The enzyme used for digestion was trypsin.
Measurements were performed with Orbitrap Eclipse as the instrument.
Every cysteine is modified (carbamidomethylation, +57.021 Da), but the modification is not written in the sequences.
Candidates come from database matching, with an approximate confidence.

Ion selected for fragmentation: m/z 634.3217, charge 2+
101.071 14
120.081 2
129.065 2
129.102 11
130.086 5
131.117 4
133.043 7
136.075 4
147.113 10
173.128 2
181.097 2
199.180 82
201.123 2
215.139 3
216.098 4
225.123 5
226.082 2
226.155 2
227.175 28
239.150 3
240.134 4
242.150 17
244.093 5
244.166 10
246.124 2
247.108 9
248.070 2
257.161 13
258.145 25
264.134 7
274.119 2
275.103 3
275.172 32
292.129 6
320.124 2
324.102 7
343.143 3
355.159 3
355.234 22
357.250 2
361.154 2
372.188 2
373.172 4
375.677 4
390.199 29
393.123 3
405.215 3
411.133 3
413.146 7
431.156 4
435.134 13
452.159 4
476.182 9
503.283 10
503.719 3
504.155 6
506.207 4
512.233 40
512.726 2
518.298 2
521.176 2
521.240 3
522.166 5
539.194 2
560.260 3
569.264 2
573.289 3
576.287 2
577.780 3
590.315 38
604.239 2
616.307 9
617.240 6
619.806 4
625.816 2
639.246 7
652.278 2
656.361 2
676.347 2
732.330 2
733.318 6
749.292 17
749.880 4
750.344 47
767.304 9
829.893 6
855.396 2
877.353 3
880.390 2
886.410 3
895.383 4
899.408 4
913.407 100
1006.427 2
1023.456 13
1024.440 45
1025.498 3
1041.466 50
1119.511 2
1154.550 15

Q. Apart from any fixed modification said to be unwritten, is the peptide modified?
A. Nope.

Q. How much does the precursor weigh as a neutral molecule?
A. Subtract 1.00728 from the m/z and multiply the result by 2: 1266.629 Da.

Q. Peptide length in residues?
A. 10 residues long.

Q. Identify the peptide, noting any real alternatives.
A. ILQYCSIDQK
Posterior probability: 99%

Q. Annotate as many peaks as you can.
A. 147.11 y1 | 275.17 y2 | 390.20 y3 | 503.28 y4 | 590.32 y5 | 750.34 y6 | 375.68 y6++ | 913.41 y7 | 1041.47 y8 | 521.24 y8++ | 1154.55 y9 | 577.78 y9++ | 227.18 b2 | 355.23 b3 | 518.30 b4 | 129.10 y1-H2O | 130.09 y1-NH3 | 257.16 y2-H2O | 258.15 y2-NH3 | 372.19 y3-H2O | 373.17 y3-NH3 | 573.29 y5-NH3 | 732.33 y6-H2O | 733.32 y6-NH3 | 1023.46 y8-H2O | 1024.44 y8-NH3 | 512.23 y8-H2O++ | 512.73 y8-NH3++ | 569.26 y9-NH3++ | 199.18 a2 | 173.13 internal SI-CO | 201.12 internal SI | 216.10 internal DQ-CO | 242.15 internal LQ | 244.09 internal DQ | 248.07 internal CS | 264.13 internal QY-CO | 292.13 internal QY | 324.10 internal YC | 343.14 internal CSI-H2O | 361.15 internal CSI | 393.12 internal YCS-H2O | 405.22 internal LQY | 411.13 internal YCS | 452.16 internal QYC | 476.18 internal CSID | 539.19 internal QYCS | 101.07 imm. Q | 133.04 imm. C(cam) | 136.08 imm. Y